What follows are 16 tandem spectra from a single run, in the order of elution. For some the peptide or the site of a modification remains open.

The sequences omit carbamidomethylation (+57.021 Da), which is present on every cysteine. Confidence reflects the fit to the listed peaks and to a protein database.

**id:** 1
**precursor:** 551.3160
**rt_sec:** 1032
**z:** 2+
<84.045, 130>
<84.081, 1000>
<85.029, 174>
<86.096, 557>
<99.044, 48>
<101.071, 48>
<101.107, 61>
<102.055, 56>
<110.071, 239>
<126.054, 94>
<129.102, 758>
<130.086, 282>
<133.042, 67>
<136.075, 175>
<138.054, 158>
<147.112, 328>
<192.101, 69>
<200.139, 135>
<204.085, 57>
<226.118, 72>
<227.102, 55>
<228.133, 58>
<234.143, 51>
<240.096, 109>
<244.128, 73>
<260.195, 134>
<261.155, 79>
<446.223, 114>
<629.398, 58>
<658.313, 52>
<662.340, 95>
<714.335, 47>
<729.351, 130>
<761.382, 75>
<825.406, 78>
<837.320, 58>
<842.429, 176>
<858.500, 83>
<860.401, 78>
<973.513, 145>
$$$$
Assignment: KDTQNAALIK
Certainty: 0.99
Other contenders: nothing close
Peaks accounted for: y1+ (147.112) | y2+ (260.195) | y6+ (629.398) | y8+ (858.500) | b2+ (244.128) | b6+ (658.313) | b7+ (729.351) | b8+ (842.429) | y1-H2O+ (129.102) | y1-NH3+ (130.086) | b2-H2O+ (226.118) | b2-NH3+ (227.102) | b8-NH3+ (825.406) | a1+ (101.107) | immonium Q-NH3 (84.045) | immonium K-NH3 (84.081) | immonium L/I (86.096) | immonium Q (101.071)

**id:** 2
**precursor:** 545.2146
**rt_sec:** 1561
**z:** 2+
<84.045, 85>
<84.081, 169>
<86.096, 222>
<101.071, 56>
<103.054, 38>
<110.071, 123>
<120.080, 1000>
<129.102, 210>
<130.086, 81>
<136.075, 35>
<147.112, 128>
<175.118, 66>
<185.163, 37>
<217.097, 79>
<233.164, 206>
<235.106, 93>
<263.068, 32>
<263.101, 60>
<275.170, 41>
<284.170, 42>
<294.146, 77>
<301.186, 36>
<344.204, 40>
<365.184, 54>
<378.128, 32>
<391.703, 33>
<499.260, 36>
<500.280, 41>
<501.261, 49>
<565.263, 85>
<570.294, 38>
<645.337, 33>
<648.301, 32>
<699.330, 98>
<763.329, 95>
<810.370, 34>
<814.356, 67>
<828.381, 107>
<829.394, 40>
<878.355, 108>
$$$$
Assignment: FDDM(ox)AEAM(ox)K
Certainty: 0.99
Other contenders: nothing close
Peaks accounted for: y1+ (147.112) | y2+ (294.146) | y3+ (365.184) | y5+ (565.263) | b2+ (263.101) | b3+ (378.128) | y1-H2O+ (129.102) | y1-NH3+ (130.086) | y3-CH4SO+ (301.186) | y5-CH4SO+ (501.261) | y6-CH4SO+ (648.301) | y7-CH4SO+ (763.329) | y8-CH4SO+ (878.355) | a2+ (235.106) | int. DM(ox) (263.068) | immonium E-H2O (84.045) | immonium K-NH3 (84.081) | immonium F (120.080)

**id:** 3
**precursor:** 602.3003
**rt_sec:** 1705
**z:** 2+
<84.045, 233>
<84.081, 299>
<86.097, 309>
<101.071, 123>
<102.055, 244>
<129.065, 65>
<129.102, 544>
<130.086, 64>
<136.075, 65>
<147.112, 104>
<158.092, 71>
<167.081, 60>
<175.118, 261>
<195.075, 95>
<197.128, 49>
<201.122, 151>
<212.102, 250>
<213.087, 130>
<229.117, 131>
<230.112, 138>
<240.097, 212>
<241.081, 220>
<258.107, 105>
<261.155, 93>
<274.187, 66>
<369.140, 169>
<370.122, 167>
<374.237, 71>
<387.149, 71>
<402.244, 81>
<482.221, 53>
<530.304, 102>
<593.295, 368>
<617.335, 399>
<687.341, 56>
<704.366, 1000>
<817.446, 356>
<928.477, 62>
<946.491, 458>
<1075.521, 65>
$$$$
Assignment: QEELSSQQVR
Certainty: 0.99
Other contenders: nothing close
Peaks accounted for: y1+ (175.118) | y2+ (274.187) | y3+ (402.244) | y4+ (530.304) | y5+ (617.335) | y6+ (704.366) | y7+ (817.446) | y8+ (946.491) | b2+ (258.107) | b3+ (387.149) | y1-NH3+ (158.092) | y6-NH3+ (687.341) | y8-H2O+ (928.477) | b2-H2O+ (240.097) | b2-NH3+ (241.081) | b3-H2O+ (369.140) | b3-NH3+ (370.122) | b4-H2O+ (482.221) | a1+ (101.071) | a2+ (230.112) | precursor-H2O++ (593.295) | int. LS (201.122) | immonium E-H2O (84.045) | immonium L/I (86.097) | immonium E (102.055)

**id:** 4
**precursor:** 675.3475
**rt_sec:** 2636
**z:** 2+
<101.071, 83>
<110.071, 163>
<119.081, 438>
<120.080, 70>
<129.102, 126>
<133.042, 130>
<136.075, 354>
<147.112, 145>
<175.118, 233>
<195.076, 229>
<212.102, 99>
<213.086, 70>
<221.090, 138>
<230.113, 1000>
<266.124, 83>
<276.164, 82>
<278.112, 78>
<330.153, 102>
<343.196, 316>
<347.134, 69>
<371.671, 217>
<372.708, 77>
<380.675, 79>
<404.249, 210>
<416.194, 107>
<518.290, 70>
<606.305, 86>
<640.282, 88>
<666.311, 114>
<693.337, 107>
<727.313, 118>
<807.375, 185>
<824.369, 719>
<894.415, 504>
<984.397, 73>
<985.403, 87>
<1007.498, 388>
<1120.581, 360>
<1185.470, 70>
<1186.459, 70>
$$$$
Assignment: TQLLSNSSDGTVK
Certainty: 0.99
Other contenders: nothing close
Peaks accounted for: y1+ (147.112) | y4+ (404.249) | y6+ (606.305) | y7+ (693.337) | y8+ (807.375) | y9+ (894.415) | y10+ (1007.498) | y11+ (1120.581) | b2+ (230.113) | b3+ (343.196) | y1-H2O+ (129.102) | b2-H2O+ (212.102) | b2-NH3+ (213.086) | immonium Q (101.071)

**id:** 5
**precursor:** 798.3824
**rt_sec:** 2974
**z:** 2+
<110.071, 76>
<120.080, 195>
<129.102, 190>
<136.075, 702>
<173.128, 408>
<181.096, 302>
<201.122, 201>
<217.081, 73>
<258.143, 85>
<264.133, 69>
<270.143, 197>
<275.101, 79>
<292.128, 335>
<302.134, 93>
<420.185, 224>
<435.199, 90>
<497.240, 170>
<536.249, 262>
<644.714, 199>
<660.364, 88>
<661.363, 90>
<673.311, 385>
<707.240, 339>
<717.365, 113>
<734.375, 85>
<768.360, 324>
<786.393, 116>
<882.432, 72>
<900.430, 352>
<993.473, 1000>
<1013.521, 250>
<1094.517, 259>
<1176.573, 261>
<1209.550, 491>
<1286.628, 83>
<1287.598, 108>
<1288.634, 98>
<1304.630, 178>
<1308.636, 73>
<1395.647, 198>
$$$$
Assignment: YQQYLNLHTCQK
Certainty: 0.99
Other contenders: nothing close
Peaks accounted for: y3+ (435.199) | y4+ (536.249) | y5+ (673.311) | y6+ (786.393) | y7+ (900.430) | y8+ (1013.521) | y9+ (1176.573) | y10+ (1304.630) | b2+ (292.128) | b3+ (420.185) | y1-H2O+ (129.102) | y2-NH3+ (258.143) | y7-H2O+ (882.432) | y10-H2O+ (1286.628) | y10-NH3+ (1287.598) | b2-NH3+ (275.101) | a2+ (264.133) | immonium H (110.071) | immonium Y (136.075)

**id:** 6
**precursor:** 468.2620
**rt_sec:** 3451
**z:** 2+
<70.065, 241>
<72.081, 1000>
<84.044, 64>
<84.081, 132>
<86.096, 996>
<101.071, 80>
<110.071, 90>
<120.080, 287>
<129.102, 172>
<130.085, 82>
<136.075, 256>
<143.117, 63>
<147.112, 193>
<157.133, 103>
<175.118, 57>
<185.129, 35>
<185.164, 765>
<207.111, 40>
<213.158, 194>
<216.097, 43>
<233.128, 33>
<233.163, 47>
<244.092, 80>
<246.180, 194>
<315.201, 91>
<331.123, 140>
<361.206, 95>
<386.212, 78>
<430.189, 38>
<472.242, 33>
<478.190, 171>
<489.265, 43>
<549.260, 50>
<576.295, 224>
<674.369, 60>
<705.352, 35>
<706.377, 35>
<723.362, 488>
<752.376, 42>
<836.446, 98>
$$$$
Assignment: VLFSQDVK
Certainty: 0.99
Other contenders: nothing close
Peaks accounted for: y1+ (147.112) | y2+ (246.180) | y3+ (361.206) | y4+ (489.265) | y5+ (576.295) | y6+ (723.362) | y7+ (836.446) | b2+ (213.158) | y1-H2O+ (129.102) | y1-NH3+ (130.085) | y6-H2O+ (705.352) | a2+ (185.164) | int. SQ (216.097) | int. QD (244.092) | int. SQD (331.123) | int. SQDV (430.189) | int. FSQD (478.190) | immonium V (72.081) | immonium Q-NH3 (84.044) | immonium K-NH3 (84.081) | immonium L/I (86.096) | immonium Q (101.071) | immonium F (120.080)

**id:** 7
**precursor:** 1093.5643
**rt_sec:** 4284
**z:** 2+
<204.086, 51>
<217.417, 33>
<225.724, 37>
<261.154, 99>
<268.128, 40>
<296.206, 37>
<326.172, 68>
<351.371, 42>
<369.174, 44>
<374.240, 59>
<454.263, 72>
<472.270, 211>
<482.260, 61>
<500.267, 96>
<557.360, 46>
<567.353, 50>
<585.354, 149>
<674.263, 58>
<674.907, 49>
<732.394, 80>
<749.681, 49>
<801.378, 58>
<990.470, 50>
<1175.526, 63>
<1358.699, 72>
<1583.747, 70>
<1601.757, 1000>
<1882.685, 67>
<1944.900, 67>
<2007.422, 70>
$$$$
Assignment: IKETLPSLEANEETEQINK
Certainty: 0.90
Other contenders: nothing close
Peaks accounted for: y2+ (261.154) | y3+ (374.240) | y6+ (732.394) | y8+ (990.470) | y10+ (1175.526) | y14+ (1601.757) | y14++ (801.378) | y17+ (1944.900) | b4+ (472.270) | b5+ (585.354) | y14-H2O+ (1583.747) | b4-H2O+ (454.263) | b5-H2O+ (567.353) | a5+ (557.360)

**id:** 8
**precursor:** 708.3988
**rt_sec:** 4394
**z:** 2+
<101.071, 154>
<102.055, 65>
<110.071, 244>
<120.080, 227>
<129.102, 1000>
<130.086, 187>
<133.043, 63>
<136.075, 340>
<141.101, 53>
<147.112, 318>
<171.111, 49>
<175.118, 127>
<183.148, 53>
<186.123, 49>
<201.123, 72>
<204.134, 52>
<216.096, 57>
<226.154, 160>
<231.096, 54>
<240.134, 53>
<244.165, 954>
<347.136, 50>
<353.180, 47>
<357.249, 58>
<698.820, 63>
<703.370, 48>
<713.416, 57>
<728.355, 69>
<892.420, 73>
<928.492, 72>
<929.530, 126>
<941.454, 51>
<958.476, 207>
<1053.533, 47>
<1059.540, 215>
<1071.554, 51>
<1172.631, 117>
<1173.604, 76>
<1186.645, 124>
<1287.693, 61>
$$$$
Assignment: KTEQLISQMLPK
Certainty: 0.99
Other contenders: nothing close
Peaks accounted for: y1+ (147.112) | y2+ (244.165) | y3+ (357.249) | y10+ (1186.645) | y11+ (1287.693) | b6+ (713.416) | b9+ (1059.540) | b10+ (1172.631) | y1-H2O+ (129.102) | y1-NH3+ (130.086) | y2-H2O+ (226.154) | int. SQM (347.136) | immonium Q (101.071) | immonium E (102.055)

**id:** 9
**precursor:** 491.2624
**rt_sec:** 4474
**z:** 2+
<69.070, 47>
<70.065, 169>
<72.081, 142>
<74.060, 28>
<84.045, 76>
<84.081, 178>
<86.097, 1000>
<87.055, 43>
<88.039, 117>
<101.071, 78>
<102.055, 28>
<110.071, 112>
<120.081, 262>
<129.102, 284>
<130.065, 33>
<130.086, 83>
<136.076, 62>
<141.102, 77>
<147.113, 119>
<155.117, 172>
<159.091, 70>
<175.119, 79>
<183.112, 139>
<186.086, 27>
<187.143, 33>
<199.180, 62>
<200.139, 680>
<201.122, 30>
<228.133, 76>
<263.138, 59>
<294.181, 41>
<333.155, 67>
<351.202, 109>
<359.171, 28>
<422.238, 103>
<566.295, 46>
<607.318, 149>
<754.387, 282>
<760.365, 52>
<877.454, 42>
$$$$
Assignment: NIFGQAGFK
Certainty: 0.99
Other contenders: nothing close
Peaks accounted for: y1+ (147.113) | y2+ (294.181) | y3+ (351.202) | y4+ (422.238) | y6+ (607.318) | y7+ (754.387) | b2+ (228.133) | y1-H2O+ (129.102) | y1-NH3+ (130.086) | a1+ (87.055) | a2+ (200.139) | int. GQ (186.086) | int. FGQ (333.155) | immonium Q-NH3 (84.045) | immonium K-NH3 (84.081) | immonium L/I (86.097) | immonium Q (101.071) | immonium F (120.081)

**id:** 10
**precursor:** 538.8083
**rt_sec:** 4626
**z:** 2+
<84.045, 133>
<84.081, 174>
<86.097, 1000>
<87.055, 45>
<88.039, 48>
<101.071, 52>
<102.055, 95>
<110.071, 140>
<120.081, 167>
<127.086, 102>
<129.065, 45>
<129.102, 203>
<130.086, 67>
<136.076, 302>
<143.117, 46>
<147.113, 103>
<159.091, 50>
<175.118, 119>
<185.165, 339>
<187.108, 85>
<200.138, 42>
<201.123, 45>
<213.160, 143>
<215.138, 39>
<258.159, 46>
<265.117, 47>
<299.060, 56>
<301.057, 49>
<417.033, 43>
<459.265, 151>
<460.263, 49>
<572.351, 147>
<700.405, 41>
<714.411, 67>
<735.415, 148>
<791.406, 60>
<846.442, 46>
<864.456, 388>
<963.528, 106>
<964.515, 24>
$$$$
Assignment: IVEYLGINR
Certainty: 0.99
Other contenders: nothing close
Peaks accounted for: y1+ (175.118) | y4+ (459.265) | y5+ (572.351) | y6+ (735.415) | y7+ (864.456) | y8+ (963.528) | b2+ (213.160) | y7-H2O+ (846.442) | a2+ (185.165) | immonium E-H2O (84.045) | immonium L/I (86.097) | immonium N (87.055) | immonium E (102.055) | immonium Y (136.076)

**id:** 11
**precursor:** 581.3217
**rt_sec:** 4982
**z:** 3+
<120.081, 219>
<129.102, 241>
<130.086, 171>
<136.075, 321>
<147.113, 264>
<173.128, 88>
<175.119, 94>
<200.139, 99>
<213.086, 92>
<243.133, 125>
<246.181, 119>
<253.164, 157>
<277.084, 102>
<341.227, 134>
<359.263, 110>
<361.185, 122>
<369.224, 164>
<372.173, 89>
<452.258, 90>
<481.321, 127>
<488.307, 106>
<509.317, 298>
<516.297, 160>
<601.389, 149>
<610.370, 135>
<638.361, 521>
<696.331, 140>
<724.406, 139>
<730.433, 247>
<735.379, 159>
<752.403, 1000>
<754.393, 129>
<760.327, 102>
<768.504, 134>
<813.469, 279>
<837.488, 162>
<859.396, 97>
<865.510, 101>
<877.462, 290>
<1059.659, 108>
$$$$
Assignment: LRAPAENIM(ox)ELELVK
Certainty: 0.99
Other contenders: nothing close
Peaks accounted for: y1+ (147.113) | y2+ (246.181) | y3+ (359.263) | y4+ (488.307) | y5+ (601.389) | y6+ (730.433) | y7+ (877.462) | b3+ (341.227) | b5+ (509.317) | b6+ (638.361) | b7+ (752.403) | y1-H2O+ (129.102) | y1-NH3+ (130.086) | y7-CH4SO+ (813.469) | b2-NH3+ (253.164) | b7-NH3+ (735.379) | a5+ (481.321) | a6+ (610.370) | a7+ (724.406) | int. EL (243.133) | int. M(ox)E (277.084) | int. ELE (372.173)

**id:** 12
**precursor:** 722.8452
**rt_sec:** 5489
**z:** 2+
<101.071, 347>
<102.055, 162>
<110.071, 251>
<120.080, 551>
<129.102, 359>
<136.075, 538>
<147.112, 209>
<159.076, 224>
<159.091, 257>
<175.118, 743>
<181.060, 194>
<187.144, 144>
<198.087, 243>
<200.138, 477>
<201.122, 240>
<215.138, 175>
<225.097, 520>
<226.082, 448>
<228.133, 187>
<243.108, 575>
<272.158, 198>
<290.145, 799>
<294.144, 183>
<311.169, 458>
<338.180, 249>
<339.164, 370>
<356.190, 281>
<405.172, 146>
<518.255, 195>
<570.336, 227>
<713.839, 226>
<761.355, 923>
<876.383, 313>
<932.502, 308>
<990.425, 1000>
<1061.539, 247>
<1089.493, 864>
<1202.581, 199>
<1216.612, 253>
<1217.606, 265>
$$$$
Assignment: QNIVNDGWLDDR
Certainty: 0.99
Other contenders: nothing close
Peaks accounted for: y1+ (175.118) | y2+ (290.145) | y3+ (405.172) | y4+ (518.255) | y6+ (761.355) | y7+ (876.383) | y8+ (990.425) | y9+ (1089.493) | y10+ (1202.581) | b2+ (243.108) | b3+ (356.190) | b2-H2O+ (225.097) | b2-NH3+ (226.082) | b3-H2O+ (338.180) | b3-NH3+ (339.164) | a1+ (101.071) | precursor-H2O++ (713.839) | int. NI-CO (200.138) | int. NI (228.133) | immonium W (159.091)

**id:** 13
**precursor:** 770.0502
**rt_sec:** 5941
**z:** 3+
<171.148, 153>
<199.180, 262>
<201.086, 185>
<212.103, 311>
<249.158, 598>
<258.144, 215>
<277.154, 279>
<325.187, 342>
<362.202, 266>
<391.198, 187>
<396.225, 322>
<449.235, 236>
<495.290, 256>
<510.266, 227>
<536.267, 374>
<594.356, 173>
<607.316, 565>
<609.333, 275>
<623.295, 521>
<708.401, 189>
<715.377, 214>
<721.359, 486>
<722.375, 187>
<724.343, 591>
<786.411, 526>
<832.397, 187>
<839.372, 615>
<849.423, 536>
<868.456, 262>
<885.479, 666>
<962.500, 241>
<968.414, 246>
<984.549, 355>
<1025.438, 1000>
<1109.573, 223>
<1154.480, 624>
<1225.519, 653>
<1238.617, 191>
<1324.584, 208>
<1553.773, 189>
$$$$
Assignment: YINPNLAVVVAEGEDTSSSSQK
Certainty: 0.99
Other contenders: nothing close
Peaks accounted for: y3+ (362.202) | y4+ (449.235) | y5+ (536.267) | y6+ (623.295) | y7+ (724.343) | y8+ (839.372) | y9+ (968.414) | y10+ (1025.438) | y11+ (1154.480) | y12+ (1225.519) | y13+ (1324.584) | b2+ (277.154) | b3+ (391.198) | b6+ (715.377) | b7+ (786.411) | b8+ (885.479) | b9+ (984.549) | y2-NH3+ (258.144) | b8-NH3+ (868.456) | a2+ (249.158) | int. AE (201.086) | int. NP (212.103) | int. INP (325.187) | int. PNLA (396.225) | int. PNLAV (495.290) | int. PNLAVV (594.356)

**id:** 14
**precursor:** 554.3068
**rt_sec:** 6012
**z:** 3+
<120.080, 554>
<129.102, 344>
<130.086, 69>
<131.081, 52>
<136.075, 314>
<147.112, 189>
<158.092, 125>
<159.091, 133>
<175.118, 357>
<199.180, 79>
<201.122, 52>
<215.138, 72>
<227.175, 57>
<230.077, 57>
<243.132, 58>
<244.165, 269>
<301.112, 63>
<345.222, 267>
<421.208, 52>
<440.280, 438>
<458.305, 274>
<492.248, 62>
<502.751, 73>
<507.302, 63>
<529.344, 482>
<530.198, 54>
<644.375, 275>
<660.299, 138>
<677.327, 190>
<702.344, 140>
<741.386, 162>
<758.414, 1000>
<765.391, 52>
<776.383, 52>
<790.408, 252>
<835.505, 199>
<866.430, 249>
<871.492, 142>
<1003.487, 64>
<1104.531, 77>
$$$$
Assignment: YKEAANLLNDALGIR
Certainty: 0.98
Other contenders: nothing close
Peaks accounted for: y1+ (175.118) | y3+ (345.222) | y4+ (458.305) | y5+ (529.344) | y6+ (644.375) | y7+ (758.414) | y8+ (871.492) | b3+ (421.208) | b4+ (492.248) | b6+ (677.327) | b7+ (790.408) | y1-NH3+ (158.092) | y7-NH3+ (741.386) | b6-NH3+ (660.299) | int. LL-CO (199.180) | int. LL (227.175) | int. ND (230.077) | int. NDA (301.112) | immonium Y (136.075)

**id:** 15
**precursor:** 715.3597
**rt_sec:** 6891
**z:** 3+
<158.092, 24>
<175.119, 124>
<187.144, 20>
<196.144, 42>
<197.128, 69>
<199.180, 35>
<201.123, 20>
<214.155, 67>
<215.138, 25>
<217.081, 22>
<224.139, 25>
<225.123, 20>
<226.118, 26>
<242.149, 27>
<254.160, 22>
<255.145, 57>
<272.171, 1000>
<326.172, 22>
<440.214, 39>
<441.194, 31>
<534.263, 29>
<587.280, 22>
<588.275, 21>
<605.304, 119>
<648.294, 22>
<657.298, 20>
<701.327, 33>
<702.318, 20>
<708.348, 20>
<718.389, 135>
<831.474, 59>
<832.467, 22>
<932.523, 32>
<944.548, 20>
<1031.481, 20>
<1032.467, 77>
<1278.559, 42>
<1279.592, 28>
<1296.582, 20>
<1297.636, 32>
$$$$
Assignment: QLTDFNKSDYTLIAFDPR
Certainty: 0.99
Other contenders: nothing close
Peaks accounted for: y1+ (175.119) | y2+ (272.171) | y4+ (534.263) | y6+ (718.389) | y7+ (831.474) | y8+ (932.523) | y11+ (1297.636) | b2+ (242.149) | b5+ (605.304) | b11++ (657.298) | y1-NH3+ (158.092) | y2-H2O+ (254.160) | y2-NH3+ (255.145) | b2-H2O+ (224.139) | b2-NH3+ (225.123) | b3-NH3+ (326.172) | b4-H2O+ (440.214) | b4-NH3+ (441.194) | b5-H2O+ (587.280) | b5-NH3+ (588.275) | b6-H2O+ (701.327) | b6-NH3+ (702.318) | b9-H2O+ (1031.481) | b9-NH3+ (1032.467) | b11-NH3+ (1296.582) | b11-H2O++ (648.294) | a2+ (214.155) | int. LT-CO (187.144) | int. LT-H2O (197.128) | int. LT (215.138) | int. TD (217.081)

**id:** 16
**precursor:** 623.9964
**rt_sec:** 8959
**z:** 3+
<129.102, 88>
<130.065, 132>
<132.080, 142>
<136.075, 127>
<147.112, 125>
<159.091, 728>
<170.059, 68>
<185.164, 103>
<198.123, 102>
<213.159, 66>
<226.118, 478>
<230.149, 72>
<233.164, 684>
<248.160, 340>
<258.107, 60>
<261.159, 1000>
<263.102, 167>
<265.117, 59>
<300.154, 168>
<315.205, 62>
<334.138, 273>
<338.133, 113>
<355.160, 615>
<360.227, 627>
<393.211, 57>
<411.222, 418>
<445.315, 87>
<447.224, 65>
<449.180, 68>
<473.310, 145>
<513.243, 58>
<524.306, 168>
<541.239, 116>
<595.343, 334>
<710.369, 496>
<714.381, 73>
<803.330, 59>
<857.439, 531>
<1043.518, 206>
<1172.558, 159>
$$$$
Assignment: KCDNVQAIEEIPLVNK
Certainty: 0.70
Other contenders: nothing close
Peaks accounted for: y1+ (147.112) | y2+ (261.159) | y3+ (360.227) | y4+ (473.310) | y1-H2O+ (129.102)

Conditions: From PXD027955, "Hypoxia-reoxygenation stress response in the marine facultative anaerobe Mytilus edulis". The sample was prepared from Mytilus edulis. Experimental condition: material: digestive gland mitochondria; extract: phosphoprotein enrichment; treatment: normoxic control. Peptides were generated by digestion with trypsin. Spectrometer: Q Exactive.